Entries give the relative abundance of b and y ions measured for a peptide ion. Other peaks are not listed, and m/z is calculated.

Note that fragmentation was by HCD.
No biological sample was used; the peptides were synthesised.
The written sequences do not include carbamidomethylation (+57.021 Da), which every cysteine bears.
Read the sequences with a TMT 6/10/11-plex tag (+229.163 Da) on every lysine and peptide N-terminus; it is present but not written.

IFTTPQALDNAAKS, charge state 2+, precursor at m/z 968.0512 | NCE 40
343.254 = 100% b1
463.308 = 31% y2
490.323 = 60% b2
534.345 = 27% y3
591.370 = 54% b3
605.382 = 17% y4
692.418 = 38% b4
719.425 = 34% y5
834.452 = 12% y6
917.529 = 9% b6
947.536 = 8% y7
988.567 = 6% b7
1018.573 = 8% y8
1101.651 = 2% b8
1146.632 = 2% y9
1216.677 = 4% b9
1243.684 = 13% y10
1330.720 = 2% b10
1344.732 = 2% y11
1401.758 = 1% b11
1445.780 = 1% y12

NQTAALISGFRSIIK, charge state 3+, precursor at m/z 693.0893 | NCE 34
344.213 = 33% b1
376.276 = 100% y1
472.272 = 17% b2
489.360 = 50% y2
644.357 = 17% b4
689.476 = 50% y4
694.896 = 17% b11^2
715.394 = 67% b5
803.498 = 33% y13^2
828.478 = 50% b6
851.496 = 17% b14^2
867.527 = 33% y14^2
941.562 = 33% b7

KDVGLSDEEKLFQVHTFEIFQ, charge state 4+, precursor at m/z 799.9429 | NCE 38
147.076 = 39% y1
294.145 = 24% y2
294.218 = 2% b1^2
351.731 = 24% b2^2
401.265 = 6% b3^2
429.776 = 2% b4^2
486.318 = 6% b5^2
529.834 = 3% b6^2
587.348 = 17% b7^2
587.428 = 2% b1
597.015 = 20% b10^3
634.710 = 29% b11^3
651.869 = 4% b8^2
683.733 = 34% b12^3
702.455 = 5% b2
716.390 = 5% b9^2
726.419 = 100% b13^3
759.442 = 71% b14^3
805.128 = 13% b15^3
838.811 = 9% b16^3
895.019 = 3% b10^2
930.848 = 13% b18^3
951.561 = 4% b11^2
1025.095 = 6% b12^2
1089.125 = 16% b13^2
1138.659 = 10% b14^2

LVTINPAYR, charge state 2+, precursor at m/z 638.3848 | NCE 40
175.119 = 100% y1
338.182 = 12% y2
343.254 = 89% b1
409.219 = 3% y3
442.323 = 46% b2
506.272 = 36% y4
543.370 = 81% b3
620.315 = 16% y5
656.454 = 47% b4
733.399 = 13% y6
770.497 = 98% b5
834.447 = 32% y7
867.550 = 5% b6
933.515 = 44% y8
938.587 = 9% b7

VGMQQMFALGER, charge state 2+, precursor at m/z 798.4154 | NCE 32
175.119 = 69% y1
304.162 = 8% y2
329.239 = 59% b1
361.183 = 11% y3
386.260 = 21% b2
474.267 = 9% y4
517.301 = 23% b3
545.304 = 11% y5
645.359 = 20% b4
692.373 = 12% y6
773.418 = 39% b5
823.413 = 16% y7
904.458 = 40% b6
951.472 = 15% y8
1051.527 = 27% b7
1079.530 = 19% y9
1122.564 = 41% b8
1210.571 = 11% y10
1235.648 = 24% b9
1267.592 = 100% y11
1292.669 = 10% b10
1421.712 = 29% b11

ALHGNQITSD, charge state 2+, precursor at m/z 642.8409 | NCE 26
221.077 = 3% y2
322.124 = 8% y3
361.711 = 5% b5^2
414.291 = 5% b2
425.740 = 100% b6^2
435.209 = 4% y4
482.282 = 86% b7^2
532.806 = 45% b8^2
551.350 = 11% b3
576.322 = 20% b9^2
608.372 = 3% b4
722.415 = 11% b5
734.332 = 3% y7
850.473 = 15% b6
963.557 = 17% b7

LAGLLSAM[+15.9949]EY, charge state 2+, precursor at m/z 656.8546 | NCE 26
182.081 = 8% y1
311.124 = 12% y2
343.254 = 4% b1
414.291 = 5% b2
458.159 = 26% y3
471.313 = 5% b3
529.196 = 5% y4
584.397 = 38% b4
616.228 = 8% y5
697.481 = 93% b5
729.312 = 3% y6
784.513 = 68% b6
855.550 = 100% b7
1002.586 = 72% b8
1131.628 = 12% b9

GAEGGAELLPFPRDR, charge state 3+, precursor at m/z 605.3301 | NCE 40
120.081 = 1% imm. F
175.119 = 27% y1
272.154 = 4% y4^2
287.192 = 3% b1
290.146 = 4% y2
345.688 = 1% y5^2
358.229 = 5% b2
394.214 = 22% y6^2
450.756 = 5% y7^2
487.271 = 9% b3
507.298 = 3% y8^2
543.300 = 5% y4
544.293 = 7% b4
601.314 = 31% b5
664.359 = 3% y12^2
672.351 = 45% b6
690.368 = 2% y5
762.922 = 1% b13^2
764.399 = 1% y14^2
787.421 = 21% y6
801.394 = 100% b7
820.436 = 7% b14^2
900.505 = 2% y7
914.478 = 26% b8
1027.562 = 5% b9

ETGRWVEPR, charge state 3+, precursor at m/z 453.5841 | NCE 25
175.119 = 3% y1
272.172 = 59% y2
337.195 = 8% b4^2
359.213 = 2% b1
401.214 = 2% y3
430.235 = 2% b5^2
479.769 = 5% b6^2
500.283 = 3% y4
500.770 = 3% y8^2
544.290 = 100% b7^2
592.817 = 2% b8^2
686.362 = 5% y5

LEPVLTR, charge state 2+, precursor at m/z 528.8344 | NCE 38
175.119 = 100% y1
276.167 = 10% y2
343.254 = 39% b1
389.251 = 6% y3
472.297 = 100% b2
488.319 = 2% y4
569.350 = 25% b3
585.372 = 86% y5
668.418 = 77% b4
714.414 = 23% y6
781.502 = 34% b5
882.550 = 13% b6

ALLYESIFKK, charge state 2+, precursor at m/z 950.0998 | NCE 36
301.207 = 79% b1
376.276 = 39% y1
414.291 = 100% b2
527.375 = 90% b3
540.863 = 14% y5^2
605.384 = 5% y6^2
686.916 = 11% y7^2
690.439 = 38% b4
733.534 = 35% y2
743.458 = 8% y8^2
762.466 = 19% b9^2
800.000 = 18% y9^2
819.481 = 49% b5
880.602 = 53% y3
906.513 = 35% b6
993.686 = 22% y4
1019.597 = 21% b7
1080.718 = 57% y5
1166.666 = 17% b8
1209.761 = 47% y6
1372.824 = 68% y7
1485.908 = 34% y8
1523.924 = 12% b9
1598.992 = 23% y9